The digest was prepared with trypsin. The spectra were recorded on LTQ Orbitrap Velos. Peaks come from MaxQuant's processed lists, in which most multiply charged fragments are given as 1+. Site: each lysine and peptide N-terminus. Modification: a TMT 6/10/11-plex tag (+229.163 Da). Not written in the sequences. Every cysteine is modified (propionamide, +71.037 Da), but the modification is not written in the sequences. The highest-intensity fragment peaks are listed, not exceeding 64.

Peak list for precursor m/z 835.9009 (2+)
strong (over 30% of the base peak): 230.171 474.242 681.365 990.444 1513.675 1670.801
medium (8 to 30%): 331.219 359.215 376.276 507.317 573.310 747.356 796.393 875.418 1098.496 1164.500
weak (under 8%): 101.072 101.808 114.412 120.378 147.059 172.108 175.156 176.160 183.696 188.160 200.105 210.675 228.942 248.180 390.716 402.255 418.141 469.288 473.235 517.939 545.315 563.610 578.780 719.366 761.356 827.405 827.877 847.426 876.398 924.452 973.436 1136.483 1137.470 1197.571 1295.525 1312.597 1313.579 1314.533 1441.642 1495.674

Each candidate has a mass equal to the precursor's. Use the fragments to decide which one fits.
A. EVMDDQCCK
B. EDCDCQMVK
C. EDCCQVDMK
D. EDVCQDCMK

Pick D, EDVCQDCMK.

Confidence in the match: 0.99
Explained peaks: 376.276 -> y1, 507.317 -> y2, 681.365 -> y3, 796.393 -> y4, 924.452 -> y5, 1098.496 -> y6, 1197.571 -> y7, 1312.597 -> y8, 359.215 -> b1, 474.242 -> b2, 573.310 -> b3, 747.356 -> b4, 875.418 -> b5, 990.444 -> b6, 1164.500 -> b7, 1295.525 -> b8, 331.219 -> a1, 545.315 -> a3, 719.366 -> a4, 847.426 -> a5, 1670.801 -> precursor, 418.141 -> int CQD, 101.072 -> imm Q, 230.171 -> whole tag